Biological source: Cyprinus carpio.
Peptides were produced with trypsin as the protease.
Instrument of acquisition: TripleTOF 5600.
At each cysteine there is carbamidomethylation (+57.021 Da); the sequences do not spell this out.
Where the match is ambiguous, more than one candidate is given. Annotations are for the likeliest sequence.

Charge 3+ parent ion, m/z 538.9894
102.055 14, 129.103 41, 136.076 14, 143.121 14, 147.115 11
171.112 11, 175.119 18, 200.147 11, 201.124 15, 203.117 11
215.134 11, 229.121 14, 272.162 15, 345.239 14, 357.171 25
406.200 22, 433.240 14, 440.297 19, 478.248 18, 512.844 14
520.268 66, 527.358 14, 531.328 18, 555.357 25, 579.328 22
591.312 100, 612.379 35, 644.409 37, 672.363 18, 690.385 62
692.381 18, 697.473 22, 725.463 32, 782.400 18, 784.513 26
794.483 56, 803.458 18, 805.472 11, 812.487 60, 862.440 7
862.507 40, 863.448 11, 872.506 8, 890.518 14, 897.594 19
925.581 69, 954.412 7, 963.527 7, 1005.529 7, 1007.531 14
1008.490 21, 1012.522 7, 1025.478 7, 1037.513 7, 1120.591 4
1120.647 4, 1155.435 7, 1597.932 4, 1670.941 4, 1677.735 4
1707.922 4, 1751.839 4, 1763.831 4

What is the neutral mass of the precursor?
Take the m/z, subtract 1.00728, multiply what remains by 3, and you get 1613.946 Da.

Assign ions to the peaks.
147.115: y(1), 433.240: y(5), 520.268: y(6), 591.312: y(7), 690.385: y(8), 803.458: y(9), 555.357: b(5), 612.379: b(6), 725.463: b(7), 812.487: b(8), 925.581: b(9), 129.103: y(1)-H2O, 201.124: y(2)-NH3, 672.363: y(8)-H2O, 794.483: b(8)-H2O, 697.473: a(7), 171.112: int. GL

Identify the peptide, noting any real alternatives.
* RLVSVGLSLVASGGTAK	0.99

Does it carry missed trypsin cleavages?
Yes; the enzyme missed 1, after R1.